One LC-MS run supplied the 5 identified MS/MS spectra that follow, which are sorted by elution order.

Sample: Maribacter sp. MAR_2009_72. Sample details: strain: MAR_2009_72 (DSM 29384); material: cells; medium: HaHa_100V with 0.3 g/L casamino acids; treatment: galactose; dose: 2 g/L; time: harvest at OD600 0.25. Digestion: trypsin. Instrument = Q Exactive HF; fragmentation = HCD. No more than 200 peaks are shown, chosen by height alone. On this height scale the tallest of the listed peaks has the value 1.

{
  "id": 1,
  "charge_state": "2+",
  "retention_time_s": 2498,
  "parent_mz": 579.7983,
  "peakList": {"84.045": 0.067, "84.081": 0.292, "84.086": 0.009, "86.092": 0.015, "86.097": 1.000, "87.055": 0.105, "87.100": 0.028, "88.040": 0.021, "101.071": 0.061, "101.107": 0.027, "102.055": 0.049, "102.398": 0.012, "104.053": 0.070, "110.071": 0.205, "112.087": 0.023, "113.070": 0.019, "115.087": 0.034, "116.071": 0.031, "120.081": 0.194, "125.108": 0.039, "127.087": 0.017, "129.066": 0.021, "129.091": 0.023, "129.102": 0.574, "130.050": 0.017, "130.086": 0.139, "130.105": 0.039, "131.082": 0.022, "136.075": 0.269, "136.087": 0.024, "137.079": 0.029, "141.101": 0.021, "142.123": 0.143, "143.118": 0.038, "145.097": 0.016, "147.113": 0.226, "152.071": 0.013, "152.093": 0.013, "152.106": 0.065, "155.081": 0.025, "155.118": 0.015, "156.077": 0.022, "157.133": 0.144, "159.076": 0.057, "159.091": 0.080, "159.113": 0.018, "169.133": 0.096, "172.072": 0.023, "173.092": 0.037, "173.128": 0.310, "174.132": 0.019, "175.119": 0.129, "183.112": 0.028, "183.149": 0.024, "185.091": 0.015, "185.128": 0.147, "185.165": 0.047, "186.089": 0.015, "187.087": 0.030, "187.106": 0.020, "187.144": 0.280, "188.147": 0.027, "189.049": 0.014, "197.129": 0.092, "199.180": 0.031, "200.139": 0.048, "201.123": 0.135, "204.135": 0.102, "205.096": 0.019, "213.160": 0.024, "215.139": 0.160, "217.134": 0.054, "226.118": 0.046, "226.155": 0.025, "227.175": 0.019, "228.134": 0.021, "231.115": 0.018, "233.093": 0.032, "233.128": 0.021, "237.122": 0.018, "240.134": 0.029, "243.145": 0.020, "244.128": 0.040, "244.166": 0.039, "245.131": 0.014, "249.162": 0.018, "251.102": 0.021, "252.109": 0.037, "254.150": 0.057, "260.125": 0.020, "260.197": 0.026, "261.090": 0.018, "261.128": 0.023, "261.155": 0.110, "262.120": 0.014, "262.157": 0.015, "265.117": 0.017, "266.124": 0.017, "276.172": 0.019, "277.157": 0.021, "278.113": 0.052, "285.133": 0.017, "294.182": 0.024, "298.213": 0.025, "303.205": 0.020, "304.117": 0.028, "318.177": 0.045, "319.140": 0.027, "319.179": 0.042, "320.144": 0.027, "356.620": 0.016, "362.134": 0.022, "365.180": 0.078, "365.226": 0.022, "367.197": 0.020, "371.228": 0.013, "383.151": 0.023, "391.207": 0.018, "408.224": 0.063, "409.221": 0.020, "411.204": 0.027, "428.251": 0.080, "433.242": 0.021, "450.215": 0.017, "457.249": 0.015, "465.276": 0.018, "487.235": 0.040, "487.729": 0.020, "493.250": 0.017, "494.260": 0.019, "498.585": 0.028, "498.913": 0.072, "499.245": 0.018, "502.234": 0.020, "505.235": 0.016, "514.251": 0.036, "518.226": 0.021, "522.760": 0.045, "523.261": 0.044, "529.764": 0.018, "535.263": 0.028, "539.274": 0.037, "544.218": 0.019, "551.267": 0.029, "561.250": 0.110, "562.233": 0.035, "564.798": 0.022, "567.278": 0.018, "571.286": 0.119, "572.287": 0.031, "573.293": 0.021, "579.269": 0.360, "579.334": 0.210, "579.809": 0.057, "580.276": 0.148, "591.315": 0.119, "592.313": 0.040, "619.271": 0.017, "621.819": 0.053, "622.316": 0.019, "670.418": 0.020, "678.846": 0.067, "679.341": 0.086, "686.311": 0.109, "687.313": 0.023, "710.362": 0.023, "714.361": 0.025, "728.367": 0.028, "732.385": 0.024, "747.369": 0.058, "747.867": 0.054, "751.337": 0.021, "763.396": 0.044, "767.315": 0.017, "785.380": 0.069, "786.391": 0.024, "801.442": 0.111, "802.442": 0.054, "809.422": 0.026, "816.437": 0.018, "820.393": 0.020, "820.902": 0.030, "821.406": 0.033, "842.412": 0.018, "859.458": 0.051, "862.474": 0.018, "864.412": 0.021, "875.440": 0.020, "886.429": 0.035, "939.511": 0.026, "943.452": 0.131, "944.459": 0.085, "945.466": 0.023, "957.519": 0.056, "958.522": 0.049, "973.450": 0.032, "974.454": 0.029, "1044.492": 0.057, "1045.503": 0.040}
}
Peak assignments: 147.113 [y1], 261.155 [y2], 408.224 [y3], 571.286 [y4], 686.311 [y5], 785.380 [y6], 886.429 [y7], 943.452 [y8], 1044.492 [y9], 215.139 [b2], 129.102 [y1-H2O], 130.086 [y1-NH3], 243.145 [y2-H2O], 244.128 [y2-NH3], 197.129 [b2-H2O], 254.150 [b3-H2O], 187.144 [a2], 244.166 [a3], 260.125 [internal-TGT], 84.081 [imm. K-NH3], 86.097 [imm. L/I], 87.055 [imm. N], 88.040 [imm. D], 101.107 [imm. K], 120.081 [imm. F], 136.075 [imm. Y], 87.100 [imm. L/I+i], 130.105 [y1-H2O+i], 137.079 [imm. Y+i], 188.147 [a2+i], 245.131 [y2-NH3+i], 262.157 [y2+i], 572.287 [y4+i], 573.293 [y4+2i], 687.313 [y5+i], 944.459 [y8+i], 945.466 [y8+2i], 1045.503 [y9+i]
Proposed sequence: LTGTVDYFNK picked at isotope +1, fairly confident or ITGTVDYFNK picked at isotope +1, doubtful
Molecular formula: C53H80N12O17 | Monoisotopic mass: 1156.5764 Da

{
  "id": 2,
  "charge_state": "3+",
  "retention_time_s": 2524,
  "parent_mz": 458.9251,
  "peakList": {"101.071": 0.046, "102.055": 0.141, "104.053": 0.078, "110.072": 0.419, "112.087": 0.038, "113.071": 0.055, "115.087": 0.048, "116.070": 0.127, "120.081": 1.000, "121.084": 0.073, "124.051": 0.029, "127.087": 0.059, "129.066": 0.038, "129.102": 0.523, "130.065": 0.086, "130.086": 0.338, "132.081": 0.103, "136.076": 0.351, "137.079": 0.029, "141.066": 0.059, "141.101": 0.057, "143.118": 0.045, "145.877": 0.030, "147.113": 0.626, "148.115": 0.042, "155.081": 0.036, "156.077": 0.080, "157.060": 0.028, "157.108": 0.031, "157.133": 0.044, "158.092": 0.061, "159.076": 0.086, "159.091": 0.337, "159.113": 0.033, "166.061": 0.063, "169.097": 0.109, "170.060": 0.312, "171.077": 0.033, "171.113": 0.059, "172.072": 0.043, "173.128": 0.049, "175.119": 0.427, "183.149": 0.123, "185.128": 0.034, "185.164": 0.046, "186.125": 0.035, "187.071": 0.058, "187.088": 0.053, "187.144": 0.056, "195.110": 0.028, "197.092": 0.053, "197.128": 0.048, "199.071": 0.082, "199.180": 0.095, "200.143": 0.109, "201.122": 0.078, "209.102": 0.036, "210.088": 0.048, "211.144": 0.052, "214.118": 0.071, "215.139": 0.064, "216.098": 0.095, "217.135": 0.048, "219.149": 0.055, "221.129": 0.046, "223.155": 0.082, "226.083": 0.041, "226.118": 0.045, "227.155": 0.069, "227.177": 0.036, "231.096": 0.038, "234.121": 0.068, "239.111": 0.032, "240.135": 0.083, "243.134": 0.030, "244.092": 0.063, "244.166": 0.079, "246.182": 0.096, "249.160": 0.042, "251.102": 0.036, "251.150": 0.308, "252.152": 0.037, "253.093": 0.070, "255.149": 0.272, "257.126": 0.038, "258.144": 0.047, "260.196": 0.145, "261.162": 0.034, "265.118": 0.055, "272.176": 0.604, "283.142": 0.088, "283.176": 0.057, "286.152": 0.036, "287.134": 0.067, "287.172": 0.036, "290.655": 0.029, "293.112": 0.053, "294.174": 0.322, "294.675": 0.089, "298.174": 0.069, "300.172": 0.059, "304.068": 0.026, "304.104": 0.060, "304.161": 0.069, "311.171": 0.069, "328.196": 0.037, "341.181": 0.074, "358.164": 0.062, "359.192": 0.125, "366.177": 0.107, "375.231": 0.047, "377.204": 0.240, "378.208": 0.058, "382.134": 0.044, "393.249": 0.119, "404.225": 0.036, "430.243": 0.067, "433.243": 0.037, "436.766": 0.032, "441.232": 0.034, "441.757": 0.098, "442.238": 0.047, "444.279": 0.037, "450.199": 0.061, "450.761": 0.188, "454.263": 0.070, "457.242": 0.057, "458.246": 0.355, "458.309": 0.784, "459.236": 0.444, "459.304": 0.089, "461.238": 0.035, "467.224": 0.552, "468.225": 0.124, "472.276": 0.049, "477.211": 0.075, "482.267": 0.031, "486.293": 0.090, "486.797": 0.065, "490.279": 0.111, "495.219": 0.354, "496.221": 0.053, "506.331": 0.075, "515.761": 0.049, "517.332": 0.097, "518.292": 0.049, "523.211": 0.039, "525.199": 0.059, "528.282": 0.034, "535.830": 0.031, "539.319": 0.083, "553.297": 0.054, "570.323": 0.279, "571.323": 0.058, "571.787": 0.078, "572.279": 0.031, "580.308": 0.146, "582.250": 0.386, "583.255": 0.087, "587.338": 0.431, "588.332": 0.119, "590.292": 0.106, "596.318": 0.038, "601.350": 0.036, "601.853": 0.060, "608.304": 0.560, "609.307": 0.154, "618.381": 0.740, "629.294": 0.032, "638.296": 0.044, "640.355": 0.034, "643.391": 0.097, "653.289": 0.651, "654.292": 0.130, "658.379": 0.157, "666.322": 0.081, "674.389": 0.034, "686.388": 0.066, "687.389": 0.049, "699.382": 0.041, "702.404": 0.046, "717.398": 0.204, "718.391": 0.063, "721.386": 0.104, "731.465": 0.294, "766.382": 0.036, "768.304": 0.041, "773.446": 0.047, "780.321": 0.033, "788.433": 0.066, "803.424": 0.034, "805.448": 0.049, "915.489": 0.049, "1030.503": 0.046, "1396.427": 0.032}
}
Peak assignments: 147.113 [y1], 377.204 [y3], 490.279 [y4], 587.338 [y5], 294.174 [y5^2], 658.379 [y6], 805.448 [y7], 328.196 [b3], 457.242 [b4], 570.323 [b5], 717.398 [b6], 788.433 [b7], 129.102 [y1-H2O], 130.086 [y1-NH3], 359.192 [y3-H2O], 472.276 [y4-H2O], 450.761 [y8-H2O^2], 240.135 [b2-NH3], 120.081 [b2-H2O^2], 311.171 [b3-NH3], 553.297 [b5-NH3], 699.382 [b6-H2O], 298.174 [internal-PIS], 441.232 [internal-PISE(+14.02)], 461.238 [internal-AELF], 101.071 [imm. Q], 102.055 [imm. E], 148.115 [y1+i], 294.675 [y5^2+i], 378.208 [y3+i], 571.323 [b5+i]
Proposed sequence: KQAELFAPISE(+14.02)K, fairly confident
Molecular formula: C63H103N15O19 | Monoisotopic mass: 1373.7555 Da | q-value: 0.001

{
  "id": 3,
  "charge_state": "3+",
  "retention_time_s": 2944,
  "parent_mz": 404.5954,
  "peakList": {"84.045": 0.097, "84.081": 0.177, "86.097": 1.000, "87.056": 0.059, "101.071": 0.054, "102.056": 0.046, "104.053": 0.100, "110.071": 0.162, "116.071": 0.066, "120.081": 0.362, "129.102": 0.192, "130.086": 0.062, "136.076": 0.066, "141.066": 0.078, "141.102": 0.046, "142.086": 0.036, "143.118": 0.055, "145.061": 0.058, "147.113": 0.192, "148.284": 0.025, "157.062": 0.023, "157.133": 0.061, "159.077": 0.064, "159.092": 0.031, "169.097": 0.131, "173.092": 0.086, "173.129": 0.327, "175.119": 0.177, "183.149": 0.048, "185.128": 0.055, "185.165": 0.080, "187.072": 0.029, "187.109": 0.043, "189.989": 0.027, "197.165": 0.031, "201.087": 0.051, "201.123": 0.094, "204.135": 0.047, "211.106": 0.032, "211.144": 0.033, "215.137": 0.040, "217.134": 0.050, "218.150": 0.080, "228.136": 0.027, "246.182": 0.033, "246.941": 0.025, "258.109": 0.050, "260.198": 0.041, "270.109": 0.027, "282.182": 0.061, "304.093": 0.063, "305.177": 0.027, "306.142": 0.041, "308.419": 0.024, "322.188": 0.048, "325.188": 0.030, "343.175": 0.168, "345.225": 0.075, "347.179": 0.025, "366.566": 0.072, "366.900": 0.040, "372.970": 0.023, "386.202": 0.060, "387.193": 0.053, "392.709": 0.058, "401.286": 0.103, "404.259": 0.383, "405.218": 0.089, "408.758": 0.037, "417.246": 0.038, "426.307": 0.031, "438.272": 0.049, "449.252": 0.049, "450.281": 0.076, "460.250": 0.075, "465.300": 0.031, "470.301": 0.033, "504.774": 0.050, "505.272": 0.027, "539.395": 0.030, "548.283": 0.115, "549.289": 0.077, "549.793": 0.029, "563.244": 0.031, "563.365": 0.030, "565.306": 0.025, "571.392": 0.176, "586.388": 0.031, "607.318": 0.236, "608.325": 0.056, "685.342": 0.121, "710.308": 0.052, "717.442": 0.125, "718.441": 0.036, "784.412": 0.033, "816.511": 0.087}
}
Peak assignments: 147.113 [y1], 450.281 [y3], 563.365 [y4], 717.442 [y6], 816.511 [y7], 408.758 [y7^2], 465.300 [y8^2], 366.566 [y10^3], 211.144 [b2], 282.182 [b3], 129.102 [y1-H2O], 130.086 [y1-NH3], 217.134 [y3-NH3^2], 183.149 [a2], 404.259 [precursor^3], 438.272 [internal-PAIVG], 84.081 [imm. K-NH3], 86.097 [imm. L/I], 120.081 [imm. F], 366.900 [y10^3+i], 718.441 [y6+i]
Proposed sequence: LPAIVGPIFRK picked at isotope +1, fairly confident
Molecular formula: C59H99N15O12 | Monoisotopic mass: 1209.7598 Da | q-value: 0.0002

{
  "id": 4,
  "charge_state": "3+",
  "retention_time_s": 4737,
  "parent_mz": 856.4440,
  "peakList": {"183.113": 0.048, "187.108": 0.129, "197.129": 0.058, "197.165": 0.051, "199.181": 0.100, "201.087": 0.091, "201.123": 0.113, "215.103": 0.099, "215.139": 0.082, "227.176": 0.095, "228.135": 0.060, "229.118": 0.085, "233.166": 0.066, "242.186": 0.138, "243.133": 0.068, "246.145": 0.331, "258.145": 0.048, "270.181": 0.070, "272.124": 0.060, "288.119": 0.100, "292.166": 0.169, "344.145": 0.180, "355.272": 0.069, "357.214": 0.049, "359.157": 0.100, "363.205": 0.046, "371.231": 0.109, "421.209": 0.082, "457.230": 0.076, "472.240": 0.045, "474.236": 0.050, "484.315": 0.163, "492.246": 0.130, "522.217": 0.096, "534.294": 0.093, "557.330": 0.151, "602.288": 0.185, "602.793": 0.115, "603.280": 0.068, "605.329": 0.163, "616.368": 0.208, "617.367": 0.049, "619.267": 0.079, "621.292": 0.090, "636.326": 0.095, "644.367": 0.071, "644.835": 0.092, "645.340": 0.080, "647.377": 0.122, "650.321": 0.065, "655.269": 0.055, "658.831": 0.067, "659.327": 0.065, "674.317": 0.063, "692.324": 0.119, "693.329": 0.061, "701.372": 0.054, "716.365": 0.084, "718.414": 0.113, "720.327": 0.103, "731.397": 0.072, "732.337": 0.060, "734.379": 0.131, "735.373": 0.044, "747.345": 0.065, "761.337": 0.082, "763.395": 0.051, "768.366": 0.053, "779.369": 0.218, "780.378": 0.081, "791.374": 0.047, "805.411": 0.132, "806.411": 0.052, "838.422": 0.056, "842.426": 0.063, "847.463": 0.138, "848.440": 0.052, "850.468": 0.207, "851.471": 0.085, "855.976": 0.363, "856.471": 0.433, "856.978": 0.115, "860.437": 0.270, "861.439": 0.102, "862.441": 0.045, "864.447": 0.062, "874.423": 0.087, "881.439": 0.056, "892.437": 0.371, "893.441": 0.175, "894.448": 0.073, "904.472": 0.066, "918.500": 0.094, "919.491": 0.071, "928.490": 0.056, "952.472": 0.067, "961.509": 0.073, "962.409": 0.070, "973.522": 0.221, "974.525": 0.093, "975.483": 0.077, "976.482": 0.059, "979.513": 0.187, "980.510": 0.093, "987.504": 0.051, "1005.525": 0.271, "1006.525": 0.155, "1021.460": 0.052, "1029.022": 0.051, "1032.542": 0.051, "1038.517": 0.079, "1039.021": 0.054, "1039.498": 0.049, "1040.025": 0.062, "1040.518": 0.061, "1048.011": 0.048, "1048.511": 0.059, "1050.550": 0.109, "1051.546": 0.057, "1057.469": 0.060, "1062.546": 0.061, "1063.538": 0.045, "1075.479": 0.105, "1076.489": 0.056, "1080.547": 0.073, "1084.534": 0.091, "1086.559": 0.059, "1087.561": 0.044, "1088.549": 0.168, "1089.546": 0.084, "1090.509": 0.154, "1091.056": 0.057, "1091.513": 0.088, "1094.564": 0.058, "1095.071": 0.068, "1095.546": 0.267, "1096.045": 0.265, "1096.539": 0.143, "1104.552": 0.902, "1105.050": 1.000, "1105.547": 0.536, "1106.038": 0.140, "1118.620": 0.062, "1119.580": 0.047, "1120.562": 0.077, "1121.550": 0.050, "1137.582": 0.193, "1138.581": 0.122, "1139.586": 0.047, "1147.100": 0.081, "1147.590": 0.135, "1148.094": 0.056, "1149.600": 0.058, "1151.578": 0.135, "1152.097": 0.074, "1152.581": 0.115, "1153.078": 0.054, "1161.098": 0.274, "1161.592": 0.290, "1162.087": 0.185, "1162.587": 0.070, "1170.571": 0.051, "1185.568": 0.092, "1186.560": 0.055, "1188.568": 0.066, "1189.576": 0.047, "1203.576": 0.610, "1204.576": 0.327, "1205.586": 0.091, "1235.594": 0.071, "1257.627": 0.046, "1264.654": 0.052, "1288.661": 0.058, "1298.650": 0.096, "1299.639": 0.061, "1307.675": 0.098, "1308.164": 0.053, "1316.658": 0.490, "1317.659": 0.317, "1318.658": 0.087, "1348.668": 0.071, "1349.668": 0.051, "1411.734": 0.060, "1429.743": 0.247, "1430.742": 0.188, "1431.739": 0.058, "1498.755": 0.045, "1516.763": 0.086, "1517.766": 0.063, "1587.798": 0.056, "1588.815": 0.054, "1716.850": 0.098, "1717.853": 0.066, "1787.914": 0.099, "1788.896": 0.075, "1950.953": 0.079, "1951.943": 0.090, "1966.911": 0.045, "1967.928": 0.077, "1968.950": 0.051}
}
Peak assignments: 246.145 [y3], 616.368 [y6], 850.468 [y8], 979.513 [y9], 1050.550 [y10], 1137.582 [y11], 242.186 [b2], 355.272 [b3], 557.330 [b5], 644.367 [b6], 731.397 [b7], 860.437 [b8], 973.522 [b9], 1088.549 [b10], 1203.576 [b11], 602.288 [b11^2], 1316.658 [b12], 658.831 [b12^2], 1429.743 [b13], 1516.763 [b14], 1587.798 [b15], 1716.850 [b16], 1787.914 [b17], 1950.953 [b18], 1040.025 [b19^2], 1104.552 [b20^2], 1161.098 [b21^2], 228.135 [y3-H2O], 961.509 [y9-H2O], 1032.542 [y10-H2O], 1119.580 [y11-H2O], 1120.562 [y11-NH3], 842.426 [b8-H2O], 1185.568 [b11-H2O], 1298.650 [b12-H2O], 650.321 [b12-NH3^2], 1411.734 [b13-H2O], 1498.755 [b14-H2O], 1095.546 [b20-H2O^2], 1152.097 [b21-H2O^2], 1288.661 [a12], 183.113 [internal-LS-H2O], 199.181 [internal-LL-CO], 201.087 [internal-AE], 201.123 [internal-LS], 215.139 [internal-EI-CO], 227.176 [internal-LL], 229.118 [internal-ID], 243.133 [internal-EI], 258.145 [internal-KE], 272.124 [internal-AEA], 288.119 [internal-SAE], 292.166 [internal-YK], 344.145 [internal-IDD], 359.157 [internal-SAEA], 363.205 [internal-AYK], 371.231 [internal-KEI], 421.209 [internal-YKE], 457.230 [internal-IDDL], 484.315 [internal-KEII], 492.246 [internal-EAYK], 534.294 [internal-YKEI], 602.793 [b11^2+i], 617.367 [y6+i], 851.471 [y8+i], 861.439 [b8+i], 862.441 [b8+2i], 974.525 [b9+i], 980.510 [y9+i], 1040.518 [b19^2+i], 1051.546 [y10+i], 1089.546 [b10+i], 1096.045 [b20-H2O^2+i], 1096.539 [b20-H2O^2+2i], 1105.050 [b20^2+i], 1105.547 [b20^2+2i], 1138.581 [y11+i], 1139.586 [y11+2i], 1161.592 [b21^2+i], 1162.087 [b21^2+2i], 1162.587 [b21^2+3i], 1204.576 [b11+i], 1205.586 [b11+2i], 1317.659 [b12+i], 1318.658 [b12+2i], 1430.742 [b13+i], 1431.739 [b13+2i], 1517.766 [b14+i], 1588.815 [b15+i], 1717.853 [b16+i], 1951.943 [b18+i]
Proposed sequence: IKLSDSSEIDDLLSAEAYKEIIGG picked at isotope +1, confident
Molecular formula: C112H184N26O42 | Monoisotopic mass: 2565.3061 Da | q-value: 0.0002

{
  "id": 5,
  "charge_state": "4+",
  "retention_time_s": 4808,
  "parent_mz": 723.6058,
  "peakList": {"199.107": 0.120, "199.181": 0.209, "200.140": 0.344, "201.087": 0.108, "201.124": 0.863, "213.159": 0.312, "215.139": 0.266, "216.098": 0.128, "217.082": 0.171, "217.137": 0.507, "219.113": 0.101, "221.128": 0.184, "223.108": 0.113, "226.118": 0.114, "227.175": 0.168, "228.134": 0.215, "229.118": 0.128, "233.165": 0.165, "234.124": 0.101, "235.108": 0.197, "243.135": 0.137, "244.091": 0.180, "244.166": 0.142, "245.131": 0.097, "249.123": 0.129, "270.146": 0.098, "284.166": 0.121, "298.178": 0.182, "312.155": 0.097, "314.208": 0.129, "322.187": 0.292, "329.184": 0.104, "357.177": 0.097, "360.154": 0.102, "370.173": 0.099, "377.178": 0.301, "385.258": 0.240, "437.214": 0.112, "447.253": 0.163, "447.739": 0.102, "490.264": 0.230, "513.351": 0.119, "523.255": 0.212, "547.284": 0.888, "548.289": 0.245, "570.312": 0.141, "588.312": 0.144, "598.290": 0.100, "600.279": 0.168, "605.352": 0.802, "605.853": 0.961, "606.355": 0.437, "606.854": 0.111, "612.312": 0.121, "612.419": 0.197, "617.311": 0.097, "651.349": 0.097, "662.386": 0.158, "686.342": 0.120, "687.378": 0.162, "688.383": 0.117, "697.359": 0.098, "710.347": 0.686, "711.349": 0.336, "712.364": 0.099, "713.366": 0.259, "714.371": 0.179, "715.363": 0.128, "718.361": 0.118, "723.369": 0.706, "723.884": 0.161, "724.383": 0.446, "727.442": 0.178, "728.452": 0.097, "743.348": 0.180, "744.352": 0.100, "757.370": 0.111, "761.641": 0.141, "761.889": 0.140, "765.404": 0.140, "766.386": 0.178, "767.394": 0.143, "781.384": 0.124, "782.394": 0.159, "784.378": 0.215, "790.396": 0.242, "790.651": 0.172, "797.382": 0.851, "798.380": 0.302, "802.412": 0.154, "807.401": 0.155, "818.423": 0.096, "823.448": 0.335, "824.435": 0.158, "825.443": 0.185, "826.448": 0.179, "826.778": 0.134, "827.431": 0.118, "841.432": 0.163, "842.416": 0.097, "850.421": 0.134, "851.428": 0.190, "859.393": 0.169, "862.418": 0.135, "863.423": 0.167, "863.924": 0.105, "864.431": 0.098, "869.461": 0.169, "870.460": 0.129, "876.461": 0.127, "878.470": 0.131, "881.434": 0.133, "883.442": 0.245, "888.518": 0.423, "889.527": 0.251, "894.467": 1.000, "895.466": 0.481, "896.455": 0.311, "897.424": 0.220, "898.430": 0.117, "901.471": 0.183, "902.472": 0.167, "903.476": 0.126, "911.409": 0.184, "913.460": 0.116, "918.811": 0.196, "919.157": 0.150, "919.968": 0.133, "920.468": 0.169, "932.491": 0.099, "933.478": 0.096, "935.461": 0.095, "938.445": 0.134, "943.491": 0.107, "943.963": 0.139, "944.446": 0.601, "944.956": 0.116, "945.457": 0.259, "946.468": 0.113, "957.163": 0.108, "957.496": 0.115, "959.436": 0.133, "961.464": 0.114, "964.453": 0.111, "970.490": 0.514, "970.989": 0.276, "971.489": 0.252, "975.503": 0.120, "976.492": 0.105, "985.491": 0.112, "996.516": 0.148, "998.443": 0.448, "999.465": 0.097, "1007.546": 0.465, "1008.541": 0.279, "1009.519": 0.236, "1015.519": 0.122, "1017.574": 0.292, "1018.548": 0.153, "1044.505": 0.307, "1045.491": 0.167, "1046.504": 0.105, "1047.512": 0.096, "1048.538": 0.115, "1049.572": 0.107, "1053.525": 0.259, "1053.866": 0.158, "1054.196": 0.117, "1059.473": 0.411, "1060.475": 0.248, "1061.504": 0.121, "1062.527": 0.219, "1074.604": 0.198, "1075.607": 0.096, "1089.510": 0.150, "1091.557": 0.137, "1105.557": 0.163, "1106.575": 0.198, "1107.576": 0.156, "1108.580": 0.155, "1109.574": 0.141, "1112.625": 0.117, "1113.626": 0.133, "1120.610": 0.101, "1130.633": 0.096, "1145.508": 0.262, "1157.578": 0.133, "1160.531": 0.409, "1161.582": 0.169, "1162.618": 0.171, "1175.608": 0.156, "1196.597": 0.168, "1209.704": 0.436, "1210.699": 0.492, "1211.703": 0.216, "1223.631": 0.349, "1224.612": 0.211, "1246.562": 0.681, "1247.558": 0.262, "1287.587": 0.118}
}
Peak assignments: 322.187 [y2], 437.214 [y3], 219.113 [y3^2], 600.279 [y4], 713.366 [y5], 841.432 [y6], 1061.504 [y8], 743.348 [y12^2], 850.421 [y14^2], 570.312 [b4], 782.394 [b6], 897.424 [b7], 1044.505 [b8], 943.963 [b16^2], 1089.510 [b18^2], 1157.578 [y9-NH3], 935.461 [b16-NH3^2], 714.371 [y5+i], 898.430 [b7+i]
Proposed sequence: RVQWPDDFFTISHSLGYQLYDFR picked at isotope +1, fairly confident
Molecular formula: C136H188N34O37 | Monoisotopic mass: 2889.3875 Da | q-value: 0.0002